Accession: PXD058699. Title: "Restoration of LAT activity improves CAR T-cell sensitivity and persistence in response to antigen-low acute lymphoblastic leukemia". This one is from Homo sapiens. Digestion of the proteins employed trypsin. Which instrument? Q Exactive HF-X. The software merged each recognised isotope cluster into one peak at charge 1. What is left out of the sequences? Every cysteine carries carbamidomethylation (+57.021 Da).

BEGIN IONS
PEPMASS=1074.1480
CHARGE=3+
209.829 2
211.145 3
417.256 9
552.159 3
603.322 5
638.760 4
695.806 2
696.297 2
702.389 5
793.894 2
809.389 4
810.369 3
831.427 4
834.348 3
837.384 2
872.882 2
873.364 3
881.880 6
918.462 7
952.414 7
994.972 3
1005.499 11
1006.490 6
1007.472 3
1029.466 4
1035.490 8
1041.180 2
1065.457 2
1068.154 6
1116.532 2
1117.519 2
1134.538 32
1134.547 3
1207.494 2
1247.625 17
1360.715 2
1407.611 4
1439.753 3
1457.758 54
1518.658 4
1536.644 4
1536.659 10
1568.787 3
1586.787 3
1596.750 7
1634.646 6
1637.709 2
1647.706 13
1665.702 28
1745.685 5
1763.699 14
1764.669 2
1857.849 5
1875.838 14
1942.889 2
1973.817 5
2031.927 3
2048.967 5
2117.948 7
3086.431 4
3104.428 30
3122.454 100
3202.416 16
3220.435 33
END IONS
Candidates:
* EDEIRGHDEGS[Phospho]SLEEPLIESSEVADNRK: 55%
* EDEIRGHDEGSS[Phospho]LEEPLIESSEVADNRK: 45%
Neutral mass: 3219.422 Da
What each peak is for the first candidate: 211.145 -> int(PL), 417.256 -> y3, 603.322 -> y5, 702.389 -> y6, 793.894 -> y14++, 809.389 -> a7, 831.427 -> y7, 837.384 -> b7, 881.880 -> b16-H3PO4++, 918.462 -> y8, 952.414 -> b8, 994.972 -> b18-H3PO4++, 1005.499 -> y9, 1068.154 -> precursor-H2O+++, 1116.532 -> y10-H2O, 1117.519 -> y10-NH3, 1134.538 -> y10, 1207.494 -> b11-H3PO4, 1247.625 -> y11, 1360.715 -> y12, 1407.611 -> b13-H3PO4, 1439.753 -> y13-H2O, 1457.758 -> y13, 1536.659 -> b14-H3PO4, 1568.787 -> y14-H2O, 1586.787 -> y14, 1634.646 -> b14, 1665.702 -> b15-H3PO4, 1745.685 -> b15-H2O, 1763.699 -> b15, 1875.838 -> b17-H3PO4, 1973.817 -> b17, 2117.948 -> b19-H3PO4, 3220.435 -> precursor